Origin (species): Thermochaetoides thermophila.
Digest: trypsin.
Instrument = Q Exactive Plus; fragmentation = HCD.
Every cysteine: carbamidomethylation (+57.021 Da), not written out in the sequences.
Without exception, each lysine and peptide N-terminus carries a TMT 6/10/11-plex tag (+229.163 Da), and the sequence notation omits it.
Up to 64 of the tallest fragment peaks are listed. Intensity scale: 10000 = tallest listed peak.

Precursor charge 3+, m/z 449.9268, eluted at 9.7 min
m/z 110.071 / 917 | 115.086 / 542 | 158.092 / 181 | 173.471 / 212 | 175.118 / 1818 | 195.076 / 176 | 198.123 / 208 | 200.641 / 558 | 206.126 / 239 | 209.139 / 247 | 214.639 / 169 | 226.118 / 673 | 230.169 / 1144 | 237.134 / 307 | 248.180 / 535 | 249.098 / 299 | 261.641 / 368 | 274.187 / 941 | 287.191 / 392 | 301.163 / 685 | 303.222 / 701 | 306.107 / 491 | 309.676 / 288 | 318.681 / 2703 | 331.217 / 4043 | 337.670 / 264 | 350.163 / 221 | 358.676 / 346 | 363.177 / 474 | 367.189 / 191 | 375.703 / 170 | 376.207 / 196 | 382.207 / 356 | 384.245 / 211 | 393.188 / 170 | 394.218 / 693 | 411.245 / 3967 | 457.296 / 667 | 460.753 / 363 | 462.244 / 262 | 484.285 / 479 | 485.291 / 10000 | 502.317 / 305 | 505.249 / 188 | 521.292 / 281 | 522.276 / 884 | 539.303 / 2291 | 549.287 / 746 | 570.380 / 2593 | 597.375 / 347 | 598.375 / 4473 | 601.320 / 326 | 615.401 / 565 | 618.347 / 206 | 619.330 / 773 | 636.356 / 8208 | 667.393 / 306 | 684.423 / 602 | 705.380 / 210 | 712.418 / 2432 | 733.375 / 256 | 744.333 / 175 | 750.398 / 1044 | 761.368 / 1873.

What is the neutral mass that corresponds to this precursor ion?
1346.759 Da, i.e. (m/z − 1.00728) × 3.

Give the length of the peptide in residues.
Number of residues: 10.

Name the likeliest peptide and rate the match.
TPGLNPQHVR, 0.99

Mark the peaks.
110.071 (imm. H); 158.092 (y1-NH3); 175.118 (y1); 198.123 (internal PQ-CO); 206.126 (y3^2); 209.139 (internal HV-CO); 226.118 (internal PQ); 230.169 (tag ion); 237.134 (internal HV); 261.641 (y4-NH3^2); 274.187 (y2); 303.222 (a1); 318.681 (y5^2); 331.217 (b1); 363.177 (internal PQH); 367.189 (y6-NH3^2); 375.703 (y6^2); 382.207 (internal PGLN); 394.218 (y3-NH3); 411.245 (y3); 457.296 (a3); 460.753 (y8^2); 462.244 (internal PQHV); 485.291 (b3); 521.292 (y4-H2O); 522.276 (y4-NH3); 539.303 (y4); 570.380 (a4); 598.375 (b4); 619.330 (y5-NH3); 636.356 (y5); 684.423 (a5); 712.418 (b5); 733.375 (y6-NH3); 750.398 (y6)